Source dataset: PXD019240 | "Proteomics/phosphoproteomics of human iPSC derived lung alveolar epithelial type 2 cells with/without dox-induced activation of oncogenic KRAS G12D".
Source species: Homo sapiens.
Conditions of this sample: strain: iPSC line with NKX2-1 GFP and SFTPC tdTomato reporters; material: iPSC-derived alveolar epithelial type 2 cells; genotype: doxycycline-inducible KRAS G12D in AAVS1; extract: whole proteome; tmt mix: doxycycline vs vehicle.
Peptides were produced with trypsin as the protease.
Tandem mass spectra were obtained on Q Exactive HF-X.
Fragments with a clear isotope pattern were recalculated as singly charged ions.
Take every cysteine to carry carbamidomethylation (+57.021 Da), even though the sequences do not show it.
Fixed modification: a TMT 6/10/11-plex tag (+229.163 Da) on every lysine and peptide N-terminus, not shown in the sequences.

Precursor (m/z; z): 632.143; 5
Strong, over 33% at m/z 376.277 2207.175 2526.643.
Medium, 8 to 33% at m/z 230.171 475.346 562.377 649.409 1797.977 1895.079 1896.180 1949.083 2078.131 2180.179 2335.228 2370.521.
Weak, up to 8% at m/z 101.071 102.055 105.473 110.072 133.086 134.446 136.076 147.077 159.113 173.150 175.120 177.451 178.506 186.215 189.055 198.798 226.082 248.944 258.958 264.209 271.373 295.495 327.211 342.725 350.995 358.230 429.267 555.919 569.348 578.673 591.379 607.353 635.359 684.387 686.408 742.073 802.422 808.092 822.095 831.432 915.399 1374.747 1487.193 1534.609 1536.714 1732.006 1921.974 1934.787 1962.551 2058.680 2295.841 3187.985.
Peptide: QAVEMKNDKSEEEQSSSSVK
Est. probability: 0.90
Also possible: none close
Modifications: only the fixed ones; Formula: C121[13C]16H230N30[15N]4O47S; Explained intensity: 24%; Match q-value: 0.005; Protein's organism: Homo sapiens; Observed mass: 3155.679 Da; Residues the ladder does not order: V3-D8, S10-S16
Marked peaks: 101.071 immonium Q, 102.055 immonium E, 230.171 whole tag, 358.230 b1, 376.277 y1, 429.267 b2, 475.346 y2, 562.377 y3, 649.409 y4, 1374.747 b8, 1732.006 b9